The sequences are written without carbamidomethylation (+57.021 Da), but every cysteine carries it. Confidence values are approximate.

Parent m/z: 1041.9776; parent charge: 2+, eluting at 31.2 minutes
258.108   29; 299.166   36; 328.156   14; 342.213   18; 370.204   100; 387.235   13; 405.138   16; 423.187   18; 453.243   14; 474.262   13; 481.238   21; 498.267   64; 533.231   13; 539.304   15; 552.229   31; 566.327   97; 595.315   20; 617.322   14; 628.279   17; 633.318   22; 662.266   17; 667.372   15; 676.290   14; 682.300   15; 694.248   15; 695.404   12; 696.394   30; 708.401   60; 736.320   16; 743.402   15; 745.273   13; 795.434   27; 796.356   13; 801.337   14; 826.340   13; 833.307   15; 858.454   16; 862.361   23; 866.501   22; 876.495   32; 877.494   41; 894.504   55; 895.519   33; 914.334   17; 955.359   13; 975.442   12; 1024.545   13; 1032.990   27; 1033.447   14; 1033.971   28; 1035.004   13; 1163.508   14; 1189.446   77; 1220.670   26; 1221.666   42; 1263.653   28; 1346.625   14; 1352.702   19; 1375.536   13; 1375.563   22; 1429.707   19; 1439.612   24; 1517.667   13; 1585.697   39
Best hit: GIQAQPISVGYCEQEFEQ, near certain, 99%
Modifications: only the fixed ones
Molecular formula: C90H135N23O32S
Protein match: Beta-hexosaminidase subunit alpha (Hexa, P29416)
Protein's organism: Mus musculus
Specificity: one end was not made by the enzyme
Annotated peaks: 258.108 [y2-H2O], 299.166 [b3], 342.213 [a4], 370.204 [b4], 423.187 [y3], 481.238 [b5-NH3], 498.267 [b5], 552.229 [y4], 595.315 [b6], 662.266 [y5-H2O], 708.401 [b7], 795.434 [b8], 876.495 [b9-H2O], 894.504 [b9], 1033.447 [parent-NH3^2+], 1189.446 [y9], 1375.536 [y11], 1585.697 [y13]

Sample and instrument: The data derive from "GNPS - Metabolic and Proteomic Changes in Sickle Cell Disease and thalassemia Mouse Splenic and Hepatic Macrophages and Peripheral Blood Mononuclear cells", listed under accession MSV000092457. The sample material stems from Mus musculus. The study asks how macrophage metabolism and proteome are reprogrammed in two mouse models of beta-globin disorders: Berkeley sickle cell mice (Berk-ss) and beta-thalassemia mice (Hbbth3/+). Both are compared with background C57BL6/J mice. Spleen macrophages, liver macrophages and peripheral blood mononuclear cells were profiled by metabolomics and proteomics. Recorded for this sample: material: spleen macrophages; health: beta-thalassemia; genotype: Hbbth3/+ (heterozygous beta1/beta2 globin deletion). Enzymatic digestion was performed using trypsin. The instrument was timsTOF Pro 2.